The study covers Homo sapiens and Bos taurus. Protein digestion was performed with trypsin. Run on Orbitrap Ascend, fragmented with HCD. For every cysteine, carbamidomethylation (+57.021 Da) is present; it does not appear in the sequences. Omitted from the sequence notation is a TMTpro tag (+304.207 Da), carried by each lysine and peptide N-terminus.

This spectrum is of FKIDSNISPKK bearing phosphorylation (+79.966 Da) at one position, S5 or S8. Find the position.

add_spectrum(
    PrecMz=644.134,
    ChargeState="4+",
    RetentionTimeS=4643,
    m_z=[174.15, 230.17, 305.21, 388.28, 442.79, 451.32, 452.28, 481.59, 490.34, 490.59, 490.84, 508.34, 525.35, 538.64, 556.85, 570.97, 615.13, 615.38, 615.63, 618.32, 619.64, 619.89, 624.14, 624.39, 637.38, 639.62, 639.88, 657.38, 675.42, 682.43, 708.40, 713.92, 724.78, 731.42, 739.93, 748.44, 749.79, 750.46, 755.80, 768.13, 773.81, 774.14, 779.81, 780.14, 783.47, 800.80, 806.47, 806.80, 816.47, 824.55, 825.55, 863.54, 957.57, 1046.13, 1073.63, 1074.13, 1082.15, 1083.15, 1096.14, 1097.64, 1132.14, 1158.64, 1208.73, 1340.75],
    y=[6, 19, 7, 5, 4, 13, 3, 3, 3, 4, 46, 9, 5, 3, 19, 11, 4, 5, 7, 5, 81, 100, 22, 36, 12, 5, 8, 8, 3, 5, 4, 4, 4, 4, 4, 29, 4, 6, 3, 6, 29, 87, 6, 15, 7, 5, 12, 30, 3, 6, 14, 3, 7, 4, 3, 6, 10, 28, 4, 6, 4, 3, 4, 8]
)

When tested against b6++ at 657.38 and b7++ at 713.92, the placement at S8 holds and the placement at S5 does not. The modified site is S8, giving FKIDSNIS(+79.97)PKK.

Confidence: 99%
Ion assignments: 305.21: tag ion; 442.79: b2++; 451.32: y1; 452.28: b1; 490.84: y3++; 525.35: y4-H3PO4++; 556.85: b4++; 619.64: precursor-H3PO4++++; 619.89: precursor-H3PO4++++ iso1; 639.62: precursor-H2O++++; 639.88: precursor-NH3++++; 657.38: b6++; 682.43: y7-H3PO4++; 708.40: b10+++; 713.92: b7++; 731.42: y7++; 748.44: b8-H3PO4++